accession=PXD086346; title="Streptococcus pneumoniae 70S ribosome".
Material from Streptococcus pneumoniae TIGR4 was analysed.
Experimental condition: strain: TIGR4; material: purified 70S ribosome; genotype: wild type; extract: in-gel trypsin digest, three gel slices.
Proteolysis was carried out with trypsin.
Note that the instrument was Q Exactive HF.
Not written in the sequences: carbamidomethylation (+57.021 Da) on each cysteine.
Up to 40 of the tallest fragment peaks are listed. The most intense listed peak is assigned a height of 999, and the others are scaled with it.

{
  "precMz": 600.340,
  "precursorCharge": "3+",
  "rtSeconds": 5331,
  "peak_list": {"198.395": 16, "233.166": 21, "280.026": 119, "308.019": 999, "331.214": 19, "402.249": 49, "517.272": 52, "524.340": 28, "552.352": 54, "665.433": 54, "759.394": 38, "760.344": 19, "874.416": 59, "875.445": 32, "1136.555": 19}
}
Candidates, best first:
* KAAPAIIFIDEIDAVGR 90%
PTMs: none
Monoisotopic mass: 1797.9989 Da
Matched intensity: 21%
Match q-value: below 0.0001
Source protein: ATP-dependent zinc metalloprotease FtsH (ftsH, O69076)
Position in protein: 277-293
Protein's organism: Streptococcus pneumoniae
Order not fixed by the main ion series: K1-I6, F8-I9, E11-I12, V15-R17
Annotated peaks: 331.214 [y(3)], 402.249 [y(4)], 517.272 [y(5)], 552.352 [b(6)], 665.433 [b(7)], 759.394 [y(7)], 874.416 [y(8)]